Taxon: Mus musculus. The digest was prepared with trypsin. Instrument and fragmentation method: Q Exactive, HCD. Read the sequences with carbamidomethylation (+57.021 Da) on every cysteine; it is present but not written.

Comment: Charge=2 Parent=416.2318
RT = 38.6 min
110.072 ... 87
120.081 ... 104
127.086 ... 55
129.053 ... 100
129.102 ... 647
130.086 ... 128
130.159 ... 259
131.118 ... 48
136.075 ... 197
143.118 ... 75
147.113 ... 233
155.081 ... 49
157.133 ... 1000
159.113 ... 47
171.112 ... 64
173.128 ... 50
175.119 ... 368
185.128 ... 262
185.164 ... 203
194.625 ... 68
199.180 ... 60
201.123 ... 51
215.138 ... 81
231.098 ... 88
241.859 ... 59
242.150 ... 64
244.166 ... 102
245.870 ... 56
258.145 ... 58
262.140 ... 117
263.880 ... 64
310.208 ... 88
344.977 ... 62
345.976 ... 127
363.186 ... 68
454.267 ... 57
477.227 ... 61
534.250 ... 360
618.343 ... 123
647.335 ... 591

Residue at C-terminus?
K, lysine.

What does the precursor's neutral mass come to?
830.449 Da, the result of (m/z minus 1.00728) times 2.

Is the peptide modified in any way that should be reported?
No.

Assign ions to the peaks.
147.113,y1 +K
262.140,y2 +D
363.186,y3 +T
477.227,y4 +N
534.250,y5 +G
647.335,y6 +L
185.128,b2 +AL
129.102,y1-H2O
130.086,y1-NH3
157.133,a2
143.118,int(LG-CO)
171.112,int(LG)

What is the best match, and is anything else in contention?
{"ALLGNTDK": "99%"}

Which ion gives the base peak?
That peak, m/z 157.133, is a2: the first 2 residues (AL), charge 1+, minus CO.

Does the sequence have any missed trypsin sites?
It has none.

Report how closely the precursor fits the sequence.
The calculated m/z is 416.2322, so the error is -0.9 ppm.